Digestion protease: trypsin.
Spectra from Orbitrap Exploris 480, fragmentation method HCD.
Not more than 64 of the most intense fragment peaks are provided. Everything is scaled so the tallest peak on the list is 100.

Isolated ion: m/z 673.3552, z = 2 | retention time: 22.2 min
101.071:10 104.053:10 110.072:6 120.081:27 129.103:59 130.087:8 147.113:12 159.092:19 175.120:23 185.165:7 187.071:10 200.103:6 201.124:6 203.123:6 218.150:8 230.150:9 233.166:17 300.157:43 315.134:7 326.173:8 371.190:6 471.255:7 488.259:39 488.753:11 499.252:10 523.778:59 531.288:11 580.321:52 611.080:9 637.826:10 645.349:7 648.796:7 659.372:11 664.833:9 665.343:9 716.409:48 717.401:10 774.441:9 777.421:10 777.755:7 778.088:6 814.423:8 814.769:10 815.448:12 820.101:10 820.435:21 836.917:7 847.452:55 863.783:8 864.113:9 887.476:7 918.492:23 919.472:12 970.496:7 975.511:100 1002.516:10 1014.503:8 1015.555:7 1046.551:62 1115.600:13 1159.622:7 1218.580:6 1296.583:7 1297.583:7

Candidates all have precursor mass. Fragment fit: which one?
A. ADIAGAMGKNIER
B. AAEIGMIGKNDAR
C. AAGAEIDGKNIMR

A: ADIAGAMGKNIER. Matched b and y ion counts: 17 for A, 2 for B and 3 for C.

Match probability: 0.99
Peaks accounted for: 175.120 y1 +R, 531.288 y4 +NIE, 659.372 y5 +K, 716.409 y6 +G, 847.452 y7 +M, 918.492 y8 +A, 975.511 y9 +G, 488.259 y9++, 1046.551 y10 +A, 523.778 y10++, 1159.622 y11 +I, 580.321 y11++, 637.826 y12++ +D, 187.071 b2 +AD, 300.157 b3 +I, 371.190 b4 +A, 499.252 b6 +GA, 471.255 a6, 664.833 p-NH3++, 200.103 int AGA, 104.053 immonium M